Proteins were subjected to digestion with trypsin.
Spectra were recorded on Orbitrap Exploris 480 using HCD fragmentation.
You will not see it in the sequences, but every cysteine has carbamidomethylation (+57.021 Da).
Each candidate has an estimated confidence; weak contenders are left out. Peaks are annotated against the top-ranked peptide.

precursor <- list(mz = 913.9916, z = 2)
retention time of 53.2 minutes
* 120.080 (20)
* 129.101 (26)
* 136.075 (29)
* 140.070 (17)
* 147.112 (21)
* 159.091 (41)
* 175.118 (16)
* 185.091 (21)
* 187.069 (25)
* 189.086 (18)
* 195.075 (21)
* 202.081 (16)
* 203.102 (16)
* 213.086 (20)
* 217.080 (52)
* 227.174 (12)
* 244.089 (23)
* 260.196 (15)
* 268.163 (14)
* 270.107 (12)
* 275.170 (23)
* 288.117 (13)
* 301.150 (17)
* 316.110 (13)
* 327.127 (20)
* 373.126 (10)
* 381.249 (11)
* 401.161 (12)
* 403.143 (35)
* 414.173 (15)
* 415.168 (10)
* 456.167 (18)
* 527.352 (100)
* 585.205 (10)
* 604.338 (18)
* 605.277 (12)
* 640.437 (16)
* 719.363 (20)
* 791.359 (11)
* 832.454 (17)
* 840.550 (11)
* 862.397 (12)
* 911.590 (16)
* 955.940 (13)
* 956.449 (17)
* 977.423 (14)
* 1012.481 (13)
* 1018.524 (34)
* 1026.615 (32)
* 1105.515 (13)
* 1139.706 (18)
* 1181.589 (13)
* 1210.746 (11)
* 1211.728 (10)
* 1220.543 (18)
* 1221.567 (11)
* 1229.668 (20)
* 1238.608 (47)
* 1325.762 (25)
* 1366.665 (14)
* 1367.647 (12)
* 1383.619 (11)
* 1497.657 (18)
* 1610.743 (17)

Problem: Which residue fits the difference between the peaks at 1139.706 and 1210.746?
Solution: A difference of 71.040 is observed; it matches alanine (A), residue mass 71.037.

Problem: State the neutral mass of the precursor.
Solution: 1825.969 Da, from (m/z − 1.00728) × 2.

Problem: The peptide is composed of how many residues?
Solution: It contains 18 residues.

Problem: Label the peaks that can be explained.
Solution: 147.112 y1+ +K | 260.196 y2+ +L | 527.352 y5+ +PGI | 640.437 y6+ +L | 840.550 y8+ +SL | 911.590 y9+ +A | 1026.615 y10+ +D | 1139.706 y11+ +L | 1210.746 y12+ +A | 1325.762 y13+ +D | 217.080 b2+ +SE | 288.117 b3+ +A | 403.143 b4+ +D | 129.101 y1-H2O+ | 270.107 b3-H2O+ | 189.086 a2+ | 268.163 int. LPG | 316.110 int. EAD | 381.249 int. LLPG

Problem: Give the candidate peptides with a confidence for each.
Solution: SEADVDALDASLLPGILK
Est. probability: 99%
Probably co-isolated: ESGWQGYWIDAASSLR, charge 2, m/z 913.43; its peaks: 175.118 y1+ | 604.338 y6+ | 719.363 y7+ | 832.454 y8+ | 1018.524 y9+ | 1181.589 y10+ | 1238.608 y11+ | 1366.665 y12+